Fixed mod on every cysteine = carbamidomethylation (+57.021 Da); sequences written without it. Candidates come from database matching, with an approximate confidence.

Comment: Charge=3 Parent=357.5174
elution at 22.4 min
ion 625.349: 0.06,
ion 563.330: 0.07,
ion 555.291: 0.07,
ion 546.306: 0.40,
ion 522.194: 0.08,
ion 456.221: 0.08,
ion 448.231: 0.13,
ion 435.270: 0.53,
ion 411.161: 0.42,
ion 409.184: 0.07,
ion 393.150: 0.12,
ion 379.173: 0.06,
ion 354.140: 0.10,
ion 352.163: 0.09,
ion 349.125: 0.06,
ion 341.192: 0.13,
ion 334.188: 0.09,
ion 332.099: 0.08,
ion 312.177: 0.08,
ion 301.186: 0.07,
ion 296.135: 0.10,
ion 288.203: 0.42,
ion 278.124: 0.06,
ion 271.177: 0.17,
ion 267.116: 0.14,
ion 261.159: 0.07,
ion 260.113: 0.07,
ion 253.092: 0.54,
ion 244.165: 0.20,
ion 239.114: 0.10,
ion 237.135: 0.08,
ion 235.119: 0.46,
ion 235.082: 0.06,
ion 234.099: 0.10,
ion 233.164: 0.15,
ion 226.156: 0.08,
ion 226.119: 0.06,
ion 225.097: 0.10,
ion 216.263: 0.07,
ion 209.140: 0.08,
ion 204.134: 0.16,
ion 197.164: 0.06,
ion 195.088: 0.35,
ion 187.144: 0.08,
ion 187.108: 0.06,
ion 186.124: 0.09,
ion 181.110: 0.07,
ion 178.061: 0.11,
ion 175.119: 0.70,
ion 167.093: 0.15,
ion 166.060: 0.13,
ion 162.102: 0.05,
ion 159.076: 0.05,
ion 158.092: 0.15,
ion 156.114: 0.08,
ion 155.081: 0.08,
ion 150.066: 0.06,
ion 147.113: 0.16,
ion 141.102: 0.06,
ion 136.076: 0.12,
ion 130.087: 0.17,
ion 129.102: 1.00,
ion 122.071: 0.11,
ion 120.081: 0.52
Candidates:
  GTHDPQFIR | 99%
Molecular formula: C47H71N15O14
Theoretical neutral mass: 1069.5305 Da
Error: -0.1 ppm
Share of listed intensity explained: 36%
Backbone bonds with an ion: 7 of 8
Species: Proteus mirabilis
Residues the ladder does not order: G1-T2
Labelled peaks: 120.08 is imm(F), 158.09 is y1-NH3, 159.08 is b2, 175.12 is y1, 271.18 is y2-NH3, 278.12 is b3-H2O, 288.20 is y2, 296.14 is b3, 354.14 is internal-THD, 393.15 is b4-H2O, 411.16 is b4, 435.27 is y3, 546.31 is y4-NH3, 563.33 is y4

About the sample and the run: Species listed for the study: Candida albicans and Proteus mirabilis HI4320. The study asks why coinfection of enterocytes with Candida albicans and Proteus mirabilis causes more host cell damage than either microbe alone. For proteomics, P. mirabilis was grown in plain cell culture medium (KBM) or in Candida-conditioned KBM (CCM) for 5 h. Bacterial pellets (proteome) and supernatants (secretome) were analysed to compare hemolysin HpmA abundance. Recorded for this sample: strain: HI4320; medium: KBM cell culture medium; treatment: none (unconditioned medium); time: 5 h. Proteolytic enzyme: trypsin. The instrument used was Q Exactive HF.